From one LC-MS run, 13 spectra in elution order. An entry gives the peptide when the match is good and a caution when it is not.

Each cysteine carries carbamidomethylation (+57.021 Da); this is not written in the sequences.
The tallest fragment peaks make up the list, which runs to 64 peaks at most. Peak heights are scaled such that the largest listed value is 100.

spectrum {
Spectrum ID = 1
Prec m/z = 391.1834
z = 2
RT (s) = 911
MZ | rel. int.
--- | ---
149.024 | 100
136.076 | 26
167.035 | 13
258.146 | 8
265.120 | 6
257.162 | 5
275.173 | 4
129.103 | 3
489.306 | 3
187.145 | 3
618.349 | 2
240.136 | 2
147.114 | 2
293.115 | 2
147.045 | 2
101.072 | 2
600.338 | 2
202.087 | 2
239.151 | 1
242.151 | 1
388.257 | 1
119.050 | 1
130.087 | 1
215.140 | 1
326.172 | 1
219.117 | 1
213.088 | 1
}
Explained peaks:
mz,ion
101.072,a2
136.076,immonium Y
Putative peptide: GAGGYSNR, probability 60%
Neutral mass: 780.352 Da

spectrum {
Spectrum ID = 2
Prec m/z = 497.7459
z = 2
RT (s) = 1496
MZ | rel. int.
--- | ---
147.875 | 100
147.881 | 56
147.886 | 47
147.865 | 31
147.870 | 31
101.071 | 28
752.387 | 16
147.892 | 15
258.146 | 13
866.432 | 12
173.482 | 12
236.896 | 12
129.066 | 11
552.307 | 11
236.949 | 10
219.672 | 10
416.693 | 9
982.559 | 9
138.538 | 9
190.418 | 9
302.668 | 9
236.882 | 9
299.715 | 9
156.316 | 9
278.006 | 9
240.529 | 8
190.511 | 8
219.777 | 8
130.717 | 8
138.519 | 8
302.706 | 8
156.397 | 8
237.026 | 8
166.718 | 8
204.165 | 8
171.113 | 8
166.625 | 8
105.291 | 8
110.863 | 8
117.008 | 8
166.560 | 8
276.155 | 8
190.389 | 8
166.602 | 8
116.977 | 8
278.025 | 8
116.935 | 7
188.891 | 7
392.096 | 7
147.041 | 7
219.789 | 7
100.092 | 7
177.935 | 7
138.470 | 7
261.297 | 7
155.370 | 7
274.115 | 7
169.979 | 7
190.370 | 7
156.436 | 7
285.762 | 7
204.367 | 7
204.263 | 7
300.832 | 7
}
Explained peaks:
mz,ion
276.155,y2
552.307,y4
752.387,y6
866.432,y7
129.066,b2
258.146,y2-H2O
101.071,a2
Putative peptide: GANAEYLEK, probability 90%
Molecular formula: C43H67N11O16
Monoisotopic mass: 993.4767 Da
Bonds covered: 4 of 8
Neutral mass: 993.477 Da

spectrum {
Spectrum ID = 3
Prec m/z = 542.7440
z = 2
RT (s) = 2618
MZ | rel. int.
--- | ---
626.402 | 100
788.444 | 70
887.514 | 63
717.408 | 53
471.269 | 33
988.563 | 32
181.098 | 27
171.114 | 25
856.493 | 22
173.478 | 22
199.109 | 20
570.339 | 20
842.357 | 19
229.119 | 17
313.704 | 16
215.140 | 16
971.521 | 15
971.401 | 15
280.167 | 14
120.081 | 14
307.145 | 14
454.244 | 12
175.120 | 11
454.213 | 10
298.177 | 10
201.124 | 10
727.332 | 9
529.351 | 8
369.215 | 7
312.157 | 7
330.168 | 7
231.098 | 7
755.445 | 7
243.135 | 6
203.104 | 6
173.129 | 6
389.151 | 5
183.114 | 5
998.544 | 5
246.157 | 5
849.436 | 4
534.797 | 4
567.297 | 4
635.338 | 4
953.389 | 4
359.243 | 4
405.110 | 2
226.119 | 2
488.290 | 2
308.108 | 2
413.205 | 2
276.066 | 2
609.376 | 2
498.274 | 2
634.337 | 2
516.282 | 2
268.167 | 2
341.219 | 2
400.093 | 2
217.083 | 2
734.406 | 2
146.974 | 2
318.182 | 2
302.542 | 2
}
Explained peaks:
mz,ion
307.145,y2
454.213,y3
567.297,y4
727.332,y5
842.357,y6
971.401,y7
243.135,b2
953.389,y7-H2O
215.140,a2
330.168,a3
120.081,immonium F
Putative peptide: IEDCIFCK, probability 90%
Molecular formula: C46H73N11O15S2
Monoisotopic mass: 1083.4729 Da
Bonds covered: 6 of 7
Neutral mass: 1083.473 Da

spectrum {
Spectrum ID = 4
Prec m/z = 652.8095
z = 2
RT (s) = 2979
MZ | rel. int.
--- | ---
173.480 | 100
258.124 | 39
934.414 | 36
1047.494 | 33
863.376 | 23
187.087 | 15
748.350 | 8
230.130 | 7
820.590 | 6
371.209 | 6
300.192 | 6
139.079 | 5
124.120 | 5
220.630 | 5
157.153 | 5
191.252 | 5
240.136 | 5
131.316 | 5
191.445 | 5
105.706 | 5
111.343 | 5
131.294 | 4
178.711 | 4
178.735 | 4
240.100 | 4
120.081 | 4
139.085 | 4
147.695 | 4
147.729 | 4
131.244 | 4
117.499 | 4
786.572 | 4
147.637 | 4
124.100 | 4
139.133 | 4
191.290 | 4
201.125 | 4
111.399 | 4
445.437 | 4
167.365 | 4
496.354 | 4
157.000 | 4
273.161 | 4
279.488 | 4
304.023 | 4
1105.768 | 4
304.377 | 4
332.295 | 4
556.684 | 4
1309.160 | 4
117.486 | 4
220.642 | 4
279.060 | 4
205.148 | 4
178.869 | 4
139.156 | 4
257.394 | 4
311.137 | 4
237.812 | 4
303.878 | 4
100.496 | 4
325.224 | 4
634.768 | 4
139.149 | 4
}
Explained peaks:
mz,ion
748.350,y6
863.376,y7
934.414,y8
1047.494,y9
258.124,b2
371.209,b3
230.130,a2
Putative peptide: AWLADETDVER, probability 90%
Molecular formula: C56H85N15O21
Monoisotopic mass: 1303.6044 Da
Bonds covered: 4 of 10
Neutral mass: 1303.604 Da

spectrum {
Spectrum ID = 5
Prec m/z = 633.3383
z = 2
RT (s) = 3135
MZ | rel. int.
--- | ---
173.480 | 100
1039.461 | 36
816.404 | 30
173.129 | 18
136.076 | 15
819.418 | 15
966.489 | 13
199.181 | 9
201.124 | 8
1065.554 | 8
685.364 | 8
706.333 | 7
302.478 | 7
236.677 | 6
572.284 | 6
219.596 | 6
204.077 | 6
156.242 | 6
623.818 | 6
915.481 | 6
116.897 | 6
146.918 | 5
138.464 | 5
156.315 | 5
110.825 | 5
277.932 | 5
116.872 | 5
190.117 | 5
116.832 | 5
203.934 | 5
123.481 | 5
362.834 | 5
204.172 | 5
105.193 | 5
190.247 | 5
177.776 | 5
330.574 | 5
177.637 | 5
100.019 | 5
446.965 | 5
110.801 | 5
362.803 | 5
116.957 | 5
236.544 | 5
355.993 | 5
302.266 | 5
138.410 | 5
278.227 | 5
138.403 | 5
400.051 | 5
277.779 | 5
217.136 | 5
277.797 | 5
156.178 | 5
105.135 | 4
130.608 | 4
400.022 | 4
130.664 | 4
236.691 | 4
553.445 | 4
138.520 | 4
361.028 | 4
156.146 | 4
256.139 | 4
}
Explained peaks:
mz,ion
706.333,y6
819.418,y7
966.489,y8
1065.554,y9
201.124,b2
173.129,a2
Putative peptide: TVVFIQCVGSR, probability 90%
Molecular formula: C55H92N16O16S
Monoisotopic mass: 1264.6598 Da
Bonds covered: 4 of 10
Neutral mass: 1264.662 Da

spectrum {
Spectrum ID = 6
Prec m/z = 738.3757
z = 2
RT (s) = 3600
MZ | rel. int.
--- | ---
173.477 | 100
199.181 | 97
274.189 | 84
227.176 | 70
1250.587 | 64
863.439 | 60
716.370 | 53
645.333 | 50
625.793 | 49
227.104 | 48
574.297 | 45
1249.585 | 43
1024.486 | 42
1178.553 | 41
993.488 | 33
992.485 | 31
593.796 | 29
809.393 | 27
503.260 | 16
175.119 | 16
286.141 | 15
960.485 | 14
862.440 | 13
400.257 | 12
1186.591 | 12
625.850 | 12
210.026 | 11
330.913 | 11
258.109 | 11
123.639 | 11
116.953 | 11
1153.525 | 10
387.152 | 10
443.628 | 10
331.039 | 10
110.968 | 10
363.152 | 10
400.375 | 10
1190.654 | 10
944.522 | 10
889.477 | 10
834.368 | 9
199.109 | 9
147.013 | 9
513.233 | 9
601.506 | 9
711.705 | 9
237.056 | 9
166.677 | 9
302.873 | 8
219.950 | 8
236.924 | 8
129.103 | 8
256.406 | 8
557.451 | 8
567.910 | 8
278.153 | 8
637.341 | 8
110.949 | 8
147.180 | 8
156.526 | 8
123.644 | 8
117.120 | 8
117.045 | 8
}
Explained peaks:
mz,ion
175.119,y1
274.189,y2
503.260,y5
574.297,y6
645.333,y7
716.370,y8
863.439,y9
992.485,y10
1178.553,y12
1249.585,y13
227.176,b2
199.181,a2
258.109,internal AGE
387.152,internal AGEE
993.488,y10 iso1
1250.587,y13 iso1
Putative peptide: LLAGEEFAAAGGDVR, probability 99%
Molecular formula: C64H102N18O22
Monoisotopic mass: 1474.7416 Da
Bonds covered: 10 of 14
Neutral mass: 1474.737 Da

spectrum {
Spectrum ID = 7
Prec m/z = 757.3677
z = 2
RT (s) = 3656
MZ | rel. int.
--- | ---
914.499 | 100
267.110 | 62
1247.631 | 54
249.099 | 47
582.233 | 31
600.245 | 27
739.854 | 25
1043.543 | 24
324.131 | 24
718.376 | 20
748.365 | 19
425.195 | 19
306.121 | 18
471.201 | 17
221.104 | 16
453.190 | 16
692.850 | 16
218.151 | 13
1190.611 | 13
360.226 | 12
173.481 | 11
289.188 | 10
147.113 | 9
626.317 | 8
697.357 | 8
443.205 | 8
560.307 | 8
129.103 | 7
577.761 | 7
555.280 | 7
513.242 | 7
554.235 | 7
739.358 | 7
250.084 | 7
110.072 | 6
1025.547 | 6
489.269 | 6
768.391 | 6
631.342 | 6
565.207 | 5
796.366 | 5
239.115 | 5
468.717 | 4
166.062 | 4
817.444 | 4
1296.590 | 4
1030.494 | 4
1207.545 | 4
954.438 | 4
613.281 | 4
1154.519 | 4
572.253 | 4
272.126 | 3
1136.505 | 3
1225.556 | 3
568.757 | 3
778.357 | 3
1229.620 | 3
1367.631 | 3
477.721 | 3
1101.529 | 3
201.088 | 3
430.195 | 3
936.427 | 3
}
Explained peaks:
mz,ion
147.113,y1
218.151,y2
289.188,y3
360.226,y4
489.269,y5
560.307,y6
631.342,y7
718.376,y8
817.444,y9
914.499,y10
1043.543,y11
1190.611,y12
1247.631,y13
692.850,y14²⁺
267.110,b2
324.131,b3
471.201,b4
600.245,b5
796.366,b7
954.438,b9
477.721,b9²⁺
513.242,b10²⁺
1154.519,b11
577.761,b11²⁺
1225.556,b12
613.281,b12²⁺
1296.590,b13
1367.631,b14
129.103,y1-H2O
1229.620,y13-H2O
249.099,b2-H2O
306.121,b3-H2O
453.190,b4-H2O
582.233,b5-H2O
778.357,b7-H2O
936.427,b9-H2O
468.717,b9-H2O²⁺
1136.505,b11-H2O
568.757,b11-H2O²⁺
1207.545,b12-H2O
239.115,a2
443.205,a4
748.365,precursor-H2O²⁺
201.088,internal AE
272.126,internal AAE
555.280,internal PVSAAE
110.072,immonium H
Putative peptide: EHGFEPVSAAEAAAK, probability 99%
Molecular formula: C66H100N18O23
Monoisotopic mass: 1512.7209 Da
Bonds covered: 14 of 14
Neutral mass: 1512.721 Da

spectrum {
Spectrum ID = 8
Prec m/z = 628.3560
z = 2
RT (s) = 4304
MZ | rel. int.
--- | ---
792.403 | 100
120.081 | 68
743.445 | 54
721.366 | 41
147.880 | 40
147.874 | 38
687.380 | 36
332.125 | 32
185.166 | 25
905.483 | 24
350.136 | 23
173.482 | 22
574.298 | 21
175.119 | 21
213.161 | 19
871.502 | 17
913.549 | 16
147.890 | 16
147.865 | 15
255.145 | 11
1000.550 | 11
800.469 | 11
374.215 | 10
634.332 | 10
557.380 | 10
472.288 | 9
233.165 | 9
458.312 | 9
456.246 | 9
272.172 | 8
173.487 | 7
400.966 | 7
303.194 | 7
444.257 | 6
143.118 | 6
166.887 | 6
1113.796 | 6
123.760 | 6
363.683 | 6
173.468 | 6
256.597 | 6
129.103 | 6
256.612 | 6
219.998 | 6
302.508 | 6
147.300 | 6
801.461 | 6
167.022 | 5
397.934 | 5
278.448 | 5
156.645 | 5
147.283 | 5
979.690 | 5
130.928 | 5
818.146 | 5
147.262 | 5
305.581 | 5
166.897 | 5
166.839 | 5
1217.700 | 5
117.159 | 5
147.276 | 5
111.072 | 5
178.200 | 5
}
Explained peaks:
mz,ion
175.119,y1
374.215,y4
574.298,y6
687.380,y7
800.469,y8
871.502,y9
1000.550,y10
456.246,b5
Putative peptide: AAIEALLAEGAAR, probability 90%
Molecular formula: C54H94N16O18
Monoisotopic mass: 1254.6932 Da
Bonds covered: 7 of 12
Neutral mass: 1254.697 Da

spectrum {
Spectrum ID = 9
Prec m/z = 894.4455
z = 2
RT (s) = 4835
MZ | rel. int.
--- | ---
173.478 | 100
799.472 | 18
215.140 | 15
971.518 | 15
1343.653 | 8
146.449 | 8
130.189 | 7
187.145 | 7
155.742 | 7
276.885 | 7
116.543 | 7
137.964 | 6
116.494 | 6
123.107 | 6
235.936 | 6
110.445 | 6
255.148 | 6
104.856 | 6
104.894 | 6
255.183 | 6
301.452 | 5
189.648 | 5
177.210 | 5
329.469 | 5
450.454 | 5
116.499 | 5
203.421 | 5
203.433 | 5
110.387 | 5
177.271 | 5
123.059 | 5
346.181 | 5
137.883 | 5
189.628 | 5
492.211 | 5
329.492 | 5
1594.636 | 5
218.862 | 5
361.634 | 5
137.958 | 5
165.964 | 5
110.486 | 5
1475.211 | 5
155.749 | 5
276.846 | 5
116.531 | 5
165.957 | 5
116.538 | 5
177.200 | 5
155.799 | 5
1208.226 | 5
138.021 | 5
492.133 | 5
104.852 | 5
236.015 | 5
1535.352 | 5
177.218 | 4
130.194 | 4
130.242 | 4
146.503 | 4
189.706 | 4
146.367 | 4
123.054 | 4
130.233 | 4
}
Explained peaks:
mz,ion
799.472,y7
971.518,y9
1343.653,y12
215.140,b2
346.181,b3
187.145,a2
Putative peptide: TLMVDEQGDPLTELAR, probability 90%
Molecular formula: C75H126N20O28S
Monoisotopic mass: 1786.8771 Da
Bonds covered: 5 of 15
Neutral mass: 1786.876 Da

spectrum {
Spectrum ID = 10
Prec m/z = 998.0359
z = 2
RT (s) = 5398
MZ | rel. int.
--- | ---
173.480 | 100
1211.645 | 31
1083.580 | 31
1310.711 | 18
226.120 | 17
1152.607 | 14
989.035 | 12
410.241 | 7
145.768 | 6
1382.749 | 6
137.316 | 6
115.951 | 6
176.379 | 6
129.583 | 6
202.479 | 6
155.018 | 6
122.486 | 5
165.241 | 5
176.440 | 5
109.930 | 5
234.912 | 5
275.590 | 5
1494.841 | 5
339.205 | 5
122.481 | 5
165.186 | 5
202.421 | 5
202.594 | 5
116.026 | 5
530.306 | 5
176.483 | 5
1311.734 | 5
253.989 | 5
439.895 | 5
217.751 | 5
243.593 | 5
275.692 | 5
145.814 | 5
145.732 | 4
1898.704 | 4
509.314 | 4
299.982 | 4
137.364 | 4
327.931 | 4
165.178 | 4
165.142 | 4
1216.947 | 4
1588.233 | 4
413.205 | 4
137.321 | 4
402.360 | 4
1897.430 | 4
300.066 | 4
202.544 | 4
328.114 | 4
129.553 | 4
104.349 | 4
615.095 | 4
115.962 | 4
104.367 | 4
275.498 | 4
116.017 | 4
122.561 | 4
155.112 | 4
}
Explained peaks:
mz,ion
530.306,y5
1083.580,y10
1211.645,y12
1310.711,y13
1494.841,y15
989.035,precursor-H2O²⁺
226.120,internal GAP
339.205,internal PQL
410.241,internal PQLA
509.314,internal PQLAV
Putative peptide: QFPQLAVGAPVEIDGGQLR, probability 80%; alternatively FQPQLAVGAPVEIDGGQLR, probability 5%
Neutral mass: 1994.057 Da

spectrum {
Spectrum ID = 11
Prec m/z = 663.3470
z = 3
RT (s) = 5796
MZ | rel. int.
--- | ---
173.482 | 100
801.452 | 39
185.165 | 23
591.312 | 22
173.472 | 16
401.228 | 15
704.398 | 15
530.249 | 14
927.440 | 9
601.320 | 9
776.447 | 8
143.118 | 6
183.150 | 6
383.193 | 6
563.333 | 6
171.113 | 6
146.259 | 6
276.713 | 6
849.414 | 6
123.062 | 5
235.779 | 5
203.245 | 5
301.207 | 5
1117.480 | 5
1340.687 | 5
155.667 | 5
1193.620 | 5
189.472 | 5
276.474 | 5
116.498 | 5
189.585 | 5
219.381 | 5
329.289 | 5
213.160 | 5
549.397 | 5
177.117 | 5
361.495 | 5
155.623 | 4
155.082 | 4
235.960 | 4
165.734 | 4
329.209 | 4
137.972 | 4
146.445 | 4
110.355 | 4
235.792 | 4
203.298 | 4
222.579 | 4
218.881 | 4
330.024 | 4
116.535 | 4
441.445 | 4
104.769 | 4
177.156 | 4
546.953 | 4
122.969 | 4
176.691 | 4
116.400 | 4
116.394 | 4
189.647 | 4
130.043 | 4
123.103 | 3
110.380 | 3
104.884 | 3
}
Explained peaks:
mz,ion
591.312,y5
704.398,y6
801.452,y7
401.228,y7²⁺
1193.620,y11
1340.687,y12
213.160,b2
185.165,a2
Putative peptide: LVNSPHFGFSTPIETVSR, probability 90%
Molecular formula: C90H138N24O27
Monoisotopic mass: 1987.0163 Da
Bonds covered: 6 of 17
Neutral mass: 1987.019 Da

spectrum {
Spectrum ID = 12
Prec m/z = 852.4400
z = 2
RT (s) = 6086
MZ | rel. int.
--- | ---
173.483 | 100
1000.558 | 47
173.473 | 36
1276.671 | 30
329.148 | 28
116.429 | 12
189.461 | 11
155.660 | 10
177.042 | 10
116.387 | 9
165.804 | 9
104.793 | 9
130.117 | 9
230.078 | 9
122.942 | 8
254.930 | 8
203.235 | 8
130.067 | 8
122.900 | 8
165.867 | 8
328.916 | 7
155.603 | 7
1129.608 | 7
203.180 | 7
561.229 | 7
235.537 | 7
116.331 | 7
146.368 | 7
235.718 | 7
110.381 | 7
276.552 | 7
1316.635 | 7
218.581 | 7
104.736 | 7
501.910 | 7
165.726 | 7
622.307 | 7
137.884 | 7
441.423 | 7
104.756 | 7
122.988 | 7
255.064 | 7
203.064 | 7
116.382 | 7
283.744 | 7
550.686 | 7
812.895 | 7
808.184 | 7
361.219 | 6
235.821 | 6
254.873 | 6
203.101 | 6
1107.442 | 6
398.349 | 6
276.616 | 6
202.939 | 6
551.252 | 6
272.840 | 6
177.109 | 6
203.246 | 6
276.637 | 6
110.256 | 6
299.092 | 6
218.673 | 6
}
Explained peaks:
mz,ion
1000.558,y9
1129.608,y10
1276.671,y11
230.078,b2
329.148,b3
Putative peptide: NDVVFEPALSLSWAR, probability 90%
Molecular formula: C78H118N20O23
Monoisotopic mass: 1702.8679 Da
Bonds covered: 5 of 14
Neutral mass: 1702.865 Da

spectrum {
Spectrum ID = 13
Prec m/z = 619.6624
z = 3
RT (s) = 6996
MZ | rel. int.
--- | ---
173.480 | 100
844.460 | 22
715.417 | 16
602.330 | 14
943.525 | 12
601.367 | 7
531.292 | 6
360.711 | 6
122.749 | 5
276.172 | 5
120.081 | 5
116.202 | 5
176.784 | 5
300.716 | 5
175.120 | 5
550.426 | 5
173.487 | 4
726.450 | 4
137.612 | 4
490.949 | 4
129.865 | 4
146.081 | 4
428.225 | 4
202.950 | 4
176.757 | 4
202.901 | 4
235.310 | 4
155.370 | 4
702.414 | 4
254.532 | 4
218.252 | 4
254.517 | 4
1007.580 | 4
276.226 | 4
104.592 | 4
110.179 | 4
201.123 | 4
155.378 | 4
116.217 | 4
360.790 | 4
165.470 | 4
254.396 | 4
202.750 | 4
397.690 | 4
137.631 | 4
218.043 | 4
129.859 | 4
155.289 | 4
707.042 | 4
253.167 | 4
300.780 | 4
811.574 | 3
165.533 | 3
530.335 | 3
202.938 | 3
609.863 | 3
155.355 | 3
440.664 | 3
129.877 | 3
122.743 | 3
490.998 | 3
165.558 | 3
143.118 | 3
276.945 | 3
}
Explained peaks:
mz,ion
175.120,y1
531.292,y4
602.330,y5
715.417,y6
844.460,y7
943.525,y8
Putative peptide: DGVGSGGLGTLVELAEQVR, probability 90%
Molecular formula: C78H133N23O29
Monoisotopic mass: 1855.9640 Da
Bonds covered: 6 of 18
Neutral mass: 1855.965 Da

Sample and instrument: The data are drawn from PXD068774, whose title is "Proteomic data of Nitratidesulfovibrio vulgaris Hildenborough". Source species: Nitratidesulfovibrio vulgaris str. Hildenborough. Conditions of this sample: strain: Hildenborough DSM 644; material: whole cell pellet; treatment: no sulfamethoxazole; dose: 0 µM; medium: hydrogen, acetate, sulfate; time: day 31, late stationary phase; extract: tryptic digest of crude extract. Protein digestion was performed with trypsin. The fragmentation method was HCD, and the measurements were made on Orbitrap Fusion.